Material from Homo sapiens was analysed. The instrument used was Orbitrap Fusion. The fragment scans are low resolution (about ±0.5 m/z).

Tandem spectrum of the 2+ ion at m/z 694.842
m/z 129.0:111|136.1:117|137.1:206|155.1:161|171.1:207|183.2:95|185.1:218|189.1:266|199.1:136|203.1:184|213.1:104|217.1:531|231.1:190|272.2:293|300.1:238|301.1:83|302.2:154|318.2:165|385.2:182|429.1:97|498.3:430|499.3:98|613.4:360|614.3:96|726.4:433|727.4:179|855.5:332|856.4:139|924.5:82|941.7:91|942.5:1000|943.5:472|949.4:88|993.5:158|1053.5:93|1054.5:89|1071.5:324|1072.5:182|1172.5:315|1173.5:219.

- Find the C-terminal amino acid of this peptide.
  R, that is, arginine.

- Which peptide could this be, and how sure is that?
  * TDTESELDLISR(+10) - very strong, 99%

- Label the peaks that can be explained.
  185.1: y1; 189.1: a2; 199.1: b2-H2O; 217.1: b2; 272.2: y2; 300.1: b3-H2O; 318.2: b3; 385.2: y3; 429.1: b4-H2O; 498.3: y4; 499.3: y4 iso1; 613.4: y5; 614.3: y5 iso1; 726.4: y6; 727.4: y6 iso1; 855.5: y7; 856.4: y7 iso1; 924.5: y8-H2O; 942.5: y8; 943.5: y8 iso1; 1053.5: y9-H2O; 1071.5: y9; 1072.5: y9 iso1; 1172.5: y10; 1173.5: y10 iso1

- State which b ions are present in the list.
  b2 and b3.

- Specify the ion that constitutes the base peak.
  m/z 942.5 is y8: the last 8 residues (SELDLISR), charge 1+.